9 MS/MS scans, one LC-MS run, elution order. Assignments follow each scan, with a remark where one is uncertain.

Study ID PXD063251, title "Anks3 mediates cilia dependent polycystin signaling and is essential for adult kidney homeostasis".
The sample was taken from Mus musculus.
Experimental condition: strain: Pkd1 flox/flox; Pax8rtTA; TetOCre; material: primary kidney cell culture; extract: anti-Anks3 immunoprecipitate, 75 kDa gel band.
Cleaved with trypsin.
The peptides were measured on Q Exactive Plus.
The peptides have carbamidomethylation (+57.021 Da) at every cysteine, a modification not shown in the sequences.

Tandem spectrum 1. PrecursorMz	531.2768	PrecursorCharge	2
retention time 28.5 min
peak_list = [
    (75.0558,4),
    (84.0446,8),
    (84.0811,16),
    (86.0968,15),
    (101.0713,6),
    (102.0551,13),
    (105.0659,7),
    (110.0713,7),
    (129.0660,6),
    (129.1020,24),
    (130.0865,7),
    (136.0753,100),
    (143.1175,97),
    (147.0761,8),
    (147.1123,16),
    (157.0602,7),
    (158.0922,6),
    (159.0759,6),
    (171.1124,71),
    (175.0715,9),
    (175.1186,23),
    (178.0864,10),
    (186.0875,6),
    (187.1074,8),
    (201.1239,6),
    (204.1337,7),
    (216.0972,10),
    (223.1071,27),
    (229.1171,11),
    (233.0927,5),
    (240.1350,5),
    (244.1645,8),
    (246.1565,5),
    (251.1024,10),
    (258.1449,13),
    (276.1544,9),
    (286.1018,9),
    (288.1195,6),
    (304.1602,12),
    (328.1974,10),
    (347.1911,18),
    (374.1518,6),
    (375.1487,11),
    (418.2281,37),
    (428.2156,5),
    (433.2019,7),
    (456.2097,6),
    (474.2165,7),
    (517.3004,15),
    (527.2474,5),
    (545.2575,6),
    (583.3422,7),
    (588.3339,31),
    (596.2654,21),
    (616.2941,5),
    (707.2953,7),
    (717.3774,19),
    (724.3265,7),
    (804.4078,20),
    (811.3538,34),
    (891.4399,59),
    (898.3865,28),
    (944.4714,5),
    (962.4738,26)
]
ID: LGESQSIAEK
Chance of being right: 55%
Ions assigned:
- y1, 147.1123
- y2, 276.1544
- y3, 347.1911
- y8, 891.4399
- b2, 171.1124
- y1-H2O, 129.1020
- y1-NH3, 130.0865
- y2-H2O, 258.1449
- a2, 143.1175
- Imm-E-H2O, 84.0446
- Imm-K-NH3, 84.0811
- Imm-L/I, 86.0968
- Imm-Q, 101.0713
- Imm-E, 102.0551
Apparently also in the isolation window: YSSQYEER, charge 2, m/z 531.23; its peaks: y1 175.1186, b2 251.1024, y2 304.1602, y3 433.2019, y4 596.2654, y5 724.3265, y6 811.3538, y7 898.3865

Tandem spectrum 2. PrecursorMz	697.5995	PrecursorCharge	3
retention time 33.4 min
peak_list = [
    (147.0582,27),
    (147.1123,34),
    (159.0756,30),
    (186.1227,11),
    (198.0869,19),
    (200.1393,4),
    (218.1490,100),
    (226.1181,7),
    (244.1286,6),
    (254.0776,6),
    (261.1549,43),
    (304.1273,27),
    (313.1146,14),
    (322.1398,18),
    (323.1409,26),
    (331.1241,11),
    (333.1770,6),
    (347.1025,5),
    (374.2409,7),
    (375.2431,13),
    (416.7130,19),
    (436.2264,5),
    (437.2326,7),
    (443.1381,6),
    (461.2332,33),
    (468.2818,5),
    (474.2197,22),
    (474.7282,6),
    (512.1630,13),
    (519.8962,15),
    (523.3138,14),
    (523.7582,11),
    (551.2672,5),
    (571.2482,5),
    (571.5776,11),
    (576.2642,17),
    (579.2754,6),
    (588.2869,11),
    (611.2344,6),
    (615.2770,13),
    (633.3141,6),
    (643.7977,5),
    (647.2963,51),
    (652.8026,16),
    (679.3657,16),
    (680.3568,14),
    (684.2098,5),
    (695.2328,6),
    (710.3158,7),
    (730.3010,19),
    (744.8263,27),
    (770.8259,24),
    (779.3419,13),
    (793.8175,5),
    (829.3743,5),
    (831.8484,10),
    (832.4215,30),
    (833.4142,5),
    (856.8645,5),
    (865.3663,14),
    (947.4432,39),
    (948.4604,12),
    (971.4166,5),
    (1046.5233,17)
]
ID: no reliable match

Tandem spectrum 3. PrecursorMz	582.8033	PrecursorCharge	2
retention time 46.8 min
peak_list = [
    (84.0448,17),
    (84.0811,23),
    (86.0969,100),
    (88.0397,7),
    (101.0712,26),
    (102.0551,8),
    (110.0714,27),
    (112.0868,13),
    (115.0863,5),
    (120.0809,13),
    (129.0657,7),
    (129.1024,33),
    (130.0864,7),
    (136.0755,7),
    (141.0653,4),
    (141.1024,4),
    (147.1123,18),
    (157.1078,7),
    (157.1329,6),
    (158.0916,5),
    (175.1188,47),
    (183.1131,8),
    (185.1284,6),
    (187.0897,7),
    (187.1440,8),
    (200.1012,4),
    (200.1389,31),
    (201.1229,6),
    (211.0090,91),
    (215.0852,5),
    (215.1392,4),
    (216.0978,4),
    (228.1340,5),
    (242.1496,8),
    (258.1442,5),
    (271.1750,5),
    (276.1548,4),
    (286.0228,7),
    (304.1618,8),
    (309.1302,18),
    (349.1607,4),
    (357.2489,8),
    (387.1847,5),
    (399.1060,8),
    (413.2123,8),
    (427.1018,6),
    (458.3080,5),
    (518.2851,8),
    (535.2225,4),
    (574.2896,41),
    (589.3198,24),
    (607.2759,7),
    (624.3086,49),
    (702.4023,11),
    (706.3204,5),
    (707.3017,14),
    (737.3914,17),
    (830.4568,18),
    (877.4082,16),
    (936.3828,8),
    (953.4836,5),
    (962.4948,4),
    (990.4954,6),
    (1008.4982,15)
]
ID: RYEEEVALR
Chance of being right: 60%
Ions assigned:
- y1, 175.1188
- y4, 458.3080
- y8, 1008.4982
- b5, 707.3017
- b7, 877.4082
- b8, 990.4954
- y1-H2O, 157.1078
- y1-NH3, 158.0916
- y2-NH3, 271.1750
- a8, 962.4948
- parent-NH3^2, 574.2896
- Imm-E-H2O, 84.0448
- Imm-L/I, 86.0969
- Imm-E, 102.0551
- Imm-R-NH3, 112.0868
- Imm-Y, 136.0755

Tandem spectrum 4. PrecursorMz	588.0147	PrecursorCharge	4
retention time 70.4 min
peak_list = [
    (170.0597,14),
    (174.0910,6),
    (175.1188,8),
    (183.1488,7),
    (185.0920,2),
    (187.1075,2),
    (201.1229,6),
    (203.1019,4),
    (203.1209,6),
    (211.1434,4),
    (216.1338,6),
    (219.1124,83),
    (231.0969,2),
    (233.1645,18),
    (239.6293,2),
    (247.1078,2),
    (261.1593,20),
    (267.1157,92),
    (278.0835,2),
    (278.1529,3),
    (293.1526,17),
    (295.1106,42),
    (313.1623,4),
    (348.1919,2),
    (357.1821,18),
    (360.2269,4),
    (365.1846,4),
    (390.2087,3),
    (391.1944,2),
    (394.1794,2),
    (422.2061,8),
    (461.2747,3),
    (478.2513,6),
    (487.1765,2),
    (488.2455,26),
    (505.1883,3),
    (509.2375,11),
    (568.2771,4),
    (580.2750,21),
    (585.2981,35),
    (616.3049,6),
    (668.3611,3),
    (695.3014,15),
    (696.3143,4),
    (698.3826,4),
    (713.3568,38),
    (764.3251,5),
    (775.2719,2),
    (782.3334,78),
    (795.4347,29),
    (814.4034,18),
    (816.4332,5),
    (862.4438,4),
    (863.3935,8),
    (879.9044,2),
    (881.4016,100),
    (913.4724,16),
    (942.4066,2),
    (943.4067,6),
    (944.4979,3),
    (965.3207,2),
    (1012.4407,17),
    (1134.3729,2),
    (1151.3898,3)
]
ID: no confident match

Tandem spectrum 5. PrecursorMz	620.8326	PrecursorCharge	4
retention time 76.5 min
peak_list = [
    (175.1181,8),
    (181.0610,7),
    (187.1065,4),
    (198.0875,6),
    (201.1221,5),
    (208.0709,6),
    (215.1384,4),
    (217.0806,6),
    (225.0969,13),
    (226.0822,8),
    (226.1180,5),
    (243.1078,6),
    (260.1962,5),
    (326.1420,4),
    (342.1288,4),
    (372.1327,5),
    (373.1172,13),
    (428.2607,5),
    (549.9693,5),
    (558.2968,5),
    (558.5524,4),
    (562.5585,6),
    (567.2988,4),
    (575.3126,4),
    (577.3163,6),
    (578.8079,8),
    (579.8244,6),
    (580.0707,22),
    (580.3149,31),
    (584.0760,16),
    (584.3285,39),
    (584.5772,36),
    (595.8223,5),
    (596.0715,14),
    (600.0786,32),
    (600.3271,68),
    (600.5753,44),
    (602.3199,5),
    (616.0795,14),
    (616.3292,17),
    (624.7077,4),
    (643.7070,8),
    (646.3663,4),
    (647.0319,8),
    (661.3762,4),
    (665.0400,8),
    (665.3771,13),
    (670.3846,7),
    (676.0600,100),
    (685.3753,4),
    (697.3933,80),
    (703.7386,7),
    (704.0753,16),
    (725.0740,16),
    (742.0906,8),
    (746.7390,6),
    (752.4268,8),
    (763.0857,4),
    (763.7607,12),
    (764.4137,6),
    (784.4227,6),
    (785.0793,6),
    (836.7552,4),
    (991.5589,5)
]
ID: unknown

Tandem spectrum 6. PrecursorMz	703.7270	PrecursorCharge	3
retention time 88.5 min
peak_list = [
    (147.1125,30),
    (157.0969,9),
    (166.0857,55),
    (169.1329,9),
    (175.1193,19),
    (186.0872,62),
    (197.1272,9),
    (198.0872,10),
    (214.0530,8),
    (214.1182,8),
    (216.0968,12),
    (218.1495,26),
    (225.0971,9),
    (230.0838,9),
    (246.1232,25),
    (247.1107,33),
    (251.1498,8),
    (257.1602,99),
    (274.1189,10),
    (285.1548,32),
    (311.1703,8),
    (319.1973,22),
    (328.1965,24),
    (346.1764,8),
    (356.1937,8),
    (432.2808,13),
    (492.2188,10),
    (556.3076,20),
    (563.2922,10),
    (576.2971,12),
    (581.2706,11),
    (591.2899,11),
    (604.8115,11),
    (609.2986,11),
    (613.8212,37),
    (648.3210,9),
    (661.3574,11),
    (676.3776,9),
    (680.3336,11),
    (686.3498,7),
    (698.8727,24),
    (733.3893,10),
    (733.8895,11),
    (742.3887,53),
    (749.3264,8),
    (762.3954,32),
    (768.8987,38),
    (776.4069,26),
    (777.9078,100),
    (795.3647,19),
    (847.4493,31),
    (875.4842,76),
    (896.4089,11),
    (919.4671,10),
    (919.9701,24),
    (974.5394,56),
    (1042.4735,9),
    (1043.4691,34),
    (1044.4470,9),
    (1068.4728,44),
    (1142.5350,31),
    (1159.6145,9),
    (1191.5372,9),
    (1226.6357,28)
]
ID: no confident match

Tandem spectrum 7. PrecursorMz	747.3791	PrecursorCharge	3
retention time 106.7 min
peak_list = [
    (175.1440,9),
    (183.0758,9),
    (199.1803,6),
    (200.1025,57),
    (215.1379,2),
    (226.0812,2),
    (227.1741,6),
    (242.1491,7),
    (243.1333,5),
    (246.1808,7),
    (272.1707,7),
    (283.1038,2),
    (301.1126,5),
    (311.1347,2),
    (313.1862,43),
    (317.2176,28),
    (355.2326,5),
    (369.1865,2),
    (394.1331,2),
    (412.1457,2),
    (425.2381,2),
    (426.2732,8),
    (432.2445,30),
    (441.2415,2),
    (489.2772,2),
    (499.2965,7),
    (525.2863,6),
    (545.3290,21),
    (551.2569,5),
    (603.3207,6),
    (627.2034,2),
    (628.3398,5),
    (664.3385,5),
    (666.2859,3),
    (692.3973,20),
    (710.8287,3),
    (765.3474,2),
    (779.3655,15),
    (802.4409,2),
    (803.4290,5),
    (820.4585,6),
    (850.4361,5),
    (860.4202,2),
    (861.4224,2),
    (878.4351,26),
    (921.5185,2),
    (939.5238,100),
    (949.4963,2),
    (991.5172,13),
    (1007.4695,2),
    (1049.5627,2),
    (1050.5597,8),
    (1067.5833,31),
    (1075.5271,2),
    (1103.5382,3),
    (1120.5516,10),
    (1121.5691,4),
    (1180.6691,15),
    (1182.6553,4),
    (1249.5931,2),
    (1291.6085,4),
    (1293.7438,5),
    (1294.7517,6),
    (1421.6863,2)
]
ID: no peptide assigned

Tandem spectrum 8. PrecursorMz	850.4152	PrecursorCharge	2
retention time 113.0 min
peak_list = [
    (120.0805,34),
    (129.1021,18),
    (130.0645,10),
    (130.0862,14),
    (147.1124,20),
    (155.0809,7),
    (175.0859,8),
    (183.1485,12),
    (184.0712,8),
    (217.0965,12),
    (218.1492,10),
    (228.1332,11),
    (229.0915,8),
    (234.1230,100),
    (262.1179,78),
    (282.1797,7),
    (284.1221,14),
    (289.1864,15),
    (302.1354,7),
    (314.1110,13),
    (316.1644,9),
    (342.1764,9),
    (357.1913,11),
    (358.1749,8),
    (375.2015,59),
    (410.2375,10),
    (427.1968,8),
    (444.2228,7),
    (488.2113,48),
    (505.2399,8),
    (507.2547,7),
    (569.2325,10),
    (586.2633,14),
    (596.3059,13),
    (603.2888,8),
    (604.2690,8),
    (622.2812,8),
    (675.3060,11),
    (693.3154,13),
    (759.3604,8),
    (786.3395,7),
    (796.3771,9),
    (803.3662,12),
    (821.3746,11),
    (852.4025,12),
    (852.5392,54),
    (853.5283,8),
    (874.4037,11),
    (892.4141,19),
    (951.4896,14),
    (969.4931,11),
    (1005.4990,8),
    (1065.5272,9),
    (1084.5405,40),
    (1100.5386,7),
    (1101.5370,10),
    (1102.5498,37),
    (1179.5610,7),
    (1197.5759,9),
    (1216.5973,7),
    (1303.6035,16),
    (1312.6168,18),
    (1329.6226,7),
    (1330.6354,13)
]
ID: no reliable match

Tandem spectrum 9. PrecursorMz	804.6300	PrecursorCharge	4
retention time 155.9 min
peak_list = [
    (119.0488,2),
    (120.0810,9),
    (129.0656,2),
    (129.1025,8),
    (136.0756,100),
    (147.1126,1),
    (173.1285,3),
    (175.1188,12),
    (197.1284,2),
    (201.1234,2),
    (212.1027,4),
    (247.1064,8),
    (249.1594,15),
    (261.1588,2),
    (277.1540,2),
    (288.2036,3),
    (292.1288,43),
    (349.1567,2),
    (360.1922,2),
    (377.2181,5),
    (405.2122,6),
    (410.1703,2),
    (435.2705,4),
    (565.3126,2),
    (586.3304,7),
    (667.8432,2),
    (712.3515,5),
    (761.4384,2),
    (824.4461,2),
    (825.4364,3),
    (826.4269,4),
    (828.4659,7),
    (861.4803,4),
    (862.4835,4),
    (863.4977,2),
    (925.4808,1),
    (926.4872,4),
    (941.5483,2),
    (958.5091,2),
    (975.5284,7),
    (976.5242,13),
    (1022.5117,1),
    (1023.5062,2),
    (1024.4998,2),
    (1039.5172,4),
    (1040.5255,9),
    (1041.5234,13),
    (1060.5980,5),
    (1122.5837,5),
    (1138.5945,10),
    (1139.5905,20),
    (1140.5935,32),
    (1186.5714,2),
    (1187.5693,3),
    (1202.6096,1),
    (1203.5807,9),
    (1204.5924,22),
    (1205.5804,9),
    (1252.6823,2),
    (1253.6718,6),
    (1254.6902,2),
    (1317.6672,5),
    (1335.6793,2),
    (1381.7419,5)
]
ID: no confident match